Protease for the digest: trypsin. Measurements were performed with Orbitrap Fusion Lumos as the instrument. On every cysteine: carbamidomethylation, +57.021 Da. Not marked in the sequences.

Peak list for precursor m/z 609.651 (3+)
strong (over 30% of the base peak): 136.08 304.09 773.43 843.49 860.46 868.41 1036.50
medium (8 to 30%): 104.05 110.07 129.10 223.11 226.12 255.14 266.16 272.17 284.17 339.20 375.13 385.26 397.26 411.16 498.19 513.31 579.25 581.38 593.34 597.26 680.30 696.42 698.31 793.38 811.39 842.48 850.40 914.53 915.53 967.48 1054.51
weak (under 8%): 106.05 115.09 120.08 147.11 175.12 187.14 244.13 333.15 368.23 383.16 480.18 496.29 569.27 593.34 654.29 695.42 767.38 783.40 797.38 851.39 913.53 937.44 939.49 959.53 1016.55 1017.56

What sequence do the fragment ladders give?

For the precursor at m/z 609.651 in charge state 3+, the neutral mass is 1825.931 Da.

y series, read from the C-terminus, beginning at water plus a proton (19.018):
y1 175.12: +156.10 = R
y2 272.17: +97.05 = P
y3 385.26: +113.09 = L/I
y4 513.31: +128.05 = Q
y6 773.43: +260.12 = maybe L/I + M(+15.99), or P + Y; order not shown
y7 860.46: +87.03 = S
y8 959.53: +99.07 = V
y9 1016.55: +57.02 = G
Step from the last y ion to MH+: 810.39 = a stretch that the mass alone does not identify

b ladder, read from the N-terminal end, beginning with a proton (1.007):
b(n) 411.16: +410.15 = a stretch that the mass alone does not identify
b(n) 498.19: +87.03 = S
b(n) 597.26: +99.07 = V
b(n) 698.31: +101.05 = T
b(n) 811.39: +113.08 = L/I
b(n) 868.41: +57.02 = G
b(n) 967.48: +99.07 = V
b(n) 1054.51: +87.03 = S

Result: {410.15}SVTLGVS{260.12}QLPR, incomplete where a mass is shown. Each L may be isoleucine.

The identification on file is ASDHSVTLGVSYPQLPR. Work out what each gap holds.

- ASDH: calculated 410.155, observed 410.15
- YP: calculated 260.116, observed 260.12
Calculated mass 1825.932 Da; observed 1825.931 Da.

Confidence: high
Fragment assignments: 175.12 y1; 272.17 y2; 385.26 y3; 513.31 y4; 773.43 y6; 860.46 y7; 959.53 y8; 1016.55 y9; 411.16 b4; 498.19 b5; 597.26 b6; 698.31 b7; 811.39 b8; 868.41 b9; 967.48 b10; 1054.51 b11; 255.14 y2-NH3; 368.23 y3-NH3; 496.29 y4-NH3; 593.34 y5-NH3; 480.18 b5-H2O; 579.25 b6-H2O; 680.30 b7-H2O; 793.38 b8-H2O; 850.40 b9-H2O; 1036.50 b11-H2O; 569.27 a6; 783.40 a8; 939.49 a10; 226.12 int PQ; 244.13 int GVS; 339.20 int PQL; 110.07 imm(H); 136.08 imm(Y)